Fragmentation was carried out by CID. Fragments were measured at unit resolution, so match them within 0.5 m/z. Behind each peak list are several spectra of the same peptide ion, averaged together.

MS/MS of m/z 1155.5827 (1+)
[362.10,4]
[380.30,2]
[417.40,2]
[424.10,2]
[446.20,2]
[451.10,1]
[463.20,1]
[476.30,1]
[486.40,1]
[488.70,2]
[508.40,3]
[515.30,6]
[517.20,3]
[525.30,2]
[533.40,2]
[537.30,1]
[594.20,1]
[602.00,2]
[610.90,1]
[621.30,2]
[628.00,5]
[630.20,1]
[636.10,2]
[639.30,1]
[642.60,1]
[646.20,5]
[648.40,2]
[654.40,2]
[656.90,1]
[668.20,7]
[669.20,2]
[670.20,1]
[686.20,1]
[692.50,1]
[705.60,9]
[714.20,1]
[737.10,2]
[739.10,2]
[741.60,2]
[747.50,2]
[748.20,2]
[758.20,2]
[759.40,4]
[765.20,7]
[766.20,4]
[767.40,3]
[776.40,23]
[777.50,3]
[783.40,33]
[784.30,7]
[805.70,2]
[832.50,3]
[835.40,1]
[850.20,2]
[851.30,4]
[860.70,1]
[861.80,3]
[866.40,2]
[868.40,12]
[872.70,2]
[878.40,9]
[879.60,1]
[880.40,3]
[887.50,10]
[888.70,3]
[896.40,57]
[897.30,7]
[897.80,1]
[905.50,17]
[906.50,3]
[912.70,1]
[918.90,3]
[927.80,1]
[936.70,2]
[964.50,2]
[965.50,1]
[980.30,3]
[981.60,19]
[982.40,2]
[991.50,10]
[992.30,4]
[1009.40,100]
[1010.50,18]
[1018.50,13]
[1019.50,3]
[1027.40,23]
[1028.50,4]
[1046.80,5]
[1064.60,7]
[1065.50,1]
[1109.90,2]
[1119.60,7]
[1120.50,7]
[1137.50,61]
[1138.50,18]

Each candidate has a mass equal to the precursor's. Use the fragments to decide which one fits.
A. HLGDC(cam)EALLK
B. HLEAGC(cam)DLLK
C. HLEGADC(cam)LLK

Option B, HLEAGC(cam)DLLK.

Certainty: 99%
Annotation:
705.60  y6
776.40  y7
777.50  y7 13C
783.40  b7
784.30  b7 13C
868.40  a8
878.40  b8-H2O
879.60  b8-H2O 13C
887.50  y8-H2O
896.40  b8
897.30  b8 13C
905.50  y8
906.50  y8 13C
981.60  a9
991.50  b9-H2O
1009.40  b9
1010.50  b9 13C
1018.50  y9
1019.50  y9 13C
1137.50  precursor-H2O